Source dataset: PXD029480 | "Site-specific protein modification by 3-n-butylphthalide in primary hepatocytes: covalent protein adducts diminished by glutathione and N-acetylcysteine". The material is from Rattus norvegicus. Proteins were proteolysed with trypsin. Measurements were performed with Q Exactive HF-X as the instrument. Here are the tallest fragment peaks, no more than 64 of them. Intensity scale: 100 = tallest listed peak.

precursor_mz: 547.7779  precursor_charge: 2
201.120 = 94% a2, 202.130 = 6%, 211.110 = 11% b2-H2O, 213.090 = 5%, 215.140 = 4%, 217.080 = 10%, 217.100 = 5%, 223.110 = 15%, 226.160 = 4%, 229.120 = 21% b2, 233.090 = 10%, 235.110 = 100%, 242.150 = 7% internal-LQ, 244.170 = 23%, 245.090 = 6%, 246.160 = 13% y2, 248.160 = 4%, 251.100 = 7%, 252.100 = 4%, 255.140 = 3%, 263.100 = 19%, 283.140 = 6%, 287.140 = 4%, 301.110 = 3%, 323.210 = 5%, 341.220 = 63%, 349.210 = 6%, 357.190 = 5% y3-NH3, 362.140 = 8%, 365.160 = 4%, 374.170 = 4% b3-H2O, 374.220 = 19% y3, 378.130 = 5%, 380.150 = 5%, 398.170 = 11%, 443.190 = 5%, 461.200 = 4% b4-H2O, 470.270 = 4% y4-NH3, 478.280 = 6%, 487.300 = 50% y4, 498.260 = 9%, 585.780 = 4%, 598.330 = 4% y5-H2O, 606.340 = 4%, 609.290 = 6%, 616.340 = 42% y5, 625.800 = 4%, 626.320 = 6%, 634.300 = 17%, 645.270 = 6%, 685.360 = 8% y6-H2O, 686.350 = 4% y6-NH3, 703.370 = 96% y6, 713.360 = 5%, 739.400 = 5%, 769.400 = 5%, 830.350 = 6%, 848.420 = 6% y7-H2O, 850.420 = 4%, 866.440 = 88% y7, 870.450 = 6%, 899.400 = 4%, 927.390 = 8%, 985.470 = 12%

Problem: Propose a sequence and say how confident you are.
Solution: EVYSELQAR (99%)

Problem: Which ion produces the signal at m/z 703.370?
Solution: For m/z 703.370, the assignment is y6: the last 6 residues (SELQAR), charge 1+.